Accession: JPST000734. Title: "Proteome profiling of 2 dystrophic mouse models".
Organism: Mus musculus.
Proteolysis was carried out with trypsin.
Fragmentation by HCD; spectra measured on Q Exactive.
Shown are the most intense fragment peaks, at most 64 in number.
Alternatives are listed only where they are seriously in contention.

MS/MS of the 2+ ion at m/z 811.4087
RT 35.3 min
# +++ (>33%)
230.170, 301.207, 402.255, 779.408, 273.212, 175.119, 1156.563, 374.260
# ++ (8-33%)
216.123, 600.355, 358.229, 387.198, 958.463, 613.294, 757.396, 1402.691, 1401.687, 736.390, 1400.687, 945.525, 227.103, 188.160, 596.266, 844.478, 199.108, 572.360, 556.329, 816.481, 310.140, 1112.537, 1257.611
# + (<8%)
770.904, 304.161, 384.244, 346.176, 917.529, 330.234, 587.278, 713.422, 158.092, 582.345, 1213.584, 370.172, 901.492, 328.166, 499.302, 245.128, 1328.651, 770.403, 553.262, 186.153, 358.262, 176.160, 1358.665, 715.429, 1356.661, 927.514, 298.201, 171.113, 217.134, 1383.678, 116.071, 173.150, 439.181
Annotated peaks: 175.12 (y1); 304.16 (y2); 301.21 (b1); 402.26 (b2); 499.30 (b3); 600.36 (b4); 844.48 (b6); 945.53 (b7); 158.09 (y1-NH3); 387.20 (y3-CH4SO); 613.29 (y5-CH4SO); 958.46 (y8-CH4SO); 1156.56 (y10-CH4SO); 1257.61 (y11-CH4SO); 384.24 (b2-H2O); 582.35 (b4-H2O); 927.51 (b7-H2O); 273.21 (a1); 374.26 (a2); 572.36 (a4); 816.48 (a6); 917.53 (a7); 779.41 (p-CH4SO++); 328.17 (int TPF-H2O); 346.18 (int TPF); 230.17 (cleaved tag)
Call: (tmt)-ATPTPFTPEM(ox)ER (confidence 99%)
Mods: a TMT 6/10/11-plex tag on the N-terminus and oxidation on M10; Formula: C68[13C]4H113N16[15N]O23S; Error: +0.5 ppm; Matched intensity: 68%; Bonds covered: 8 of 11; Stretches of unproven order: P5-F6, P8-M10